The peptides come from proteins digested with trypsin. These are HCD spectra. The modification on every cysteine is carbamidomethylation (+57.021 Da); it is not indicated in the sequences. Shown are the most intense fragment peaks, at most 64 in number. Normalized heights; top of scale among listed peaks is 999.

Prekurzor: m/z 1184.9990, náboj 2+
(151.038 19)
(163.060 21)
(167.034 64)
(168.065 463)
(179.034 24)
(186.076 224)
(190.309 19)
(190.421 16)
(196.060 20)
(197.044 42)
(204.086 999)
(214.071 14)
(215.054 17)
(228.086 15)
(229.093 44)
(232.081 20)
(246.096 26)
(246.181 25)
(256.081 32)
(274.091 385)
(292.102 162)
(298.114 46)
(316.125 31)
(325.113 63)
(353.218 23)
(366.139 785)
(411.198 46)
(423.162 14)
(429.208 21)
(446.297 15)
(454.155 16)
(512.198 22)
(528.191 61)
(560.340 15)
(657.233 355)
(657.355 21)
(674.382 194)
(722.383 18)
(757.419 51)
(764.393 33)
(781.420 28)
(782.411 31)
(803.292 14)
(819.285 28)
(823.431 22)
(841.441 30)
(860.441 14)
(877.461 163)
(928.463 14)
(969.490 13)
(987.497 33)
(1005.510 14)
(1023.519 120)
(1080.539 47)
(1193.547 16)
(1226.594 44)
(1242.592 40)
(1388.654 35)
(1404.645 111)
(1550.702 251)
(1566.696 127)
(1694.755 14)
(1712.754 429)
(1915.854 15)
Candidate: GGN[Glycan:HexNAc3Hex4Fuc1NeuAc1]LSVK (confidence 90%)
PTMs: an N-glycan of composition HexNAc3Hex4Fuc1NeuAc1 on N3
Theoretical neutral mass: 2367.9786 Da
Bonds covered: 3 of 6
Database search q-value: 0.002
Precursor neutral mass: 2367.983 Da
Order not fixed by the main ion series: L4-S5, V6-K7
Matched peaks: 246.181: y2 | 446.297: y4 | 560.340: y5 | 229.093: b3 | 429.208: b5 | 411.198: b5-H2O | 168.065: oxonium HexNAc-2H2O | 186.076: oxonium HexNAc-H2O | 204.086: oxonium HexNAc | 274.091: oxonium NeuAc-H2O | 292.102: oxonium NeuAc | 366.139: oxonium HexHexNAc | 512.198: oxonium HexHexNAcFuc | 528.191: oxonium Hex2HexNAc | 657.233: oxonium HexHexNAcNeuAc | 674.382: Y0 | 877.461: Y1 | 1023.519: Y1+Fuc | 1080.539: Y2 | 1226.594: Y2+Fuc | 1242.592: Y3 | 1404.645: Y4 | 1566.696: Y5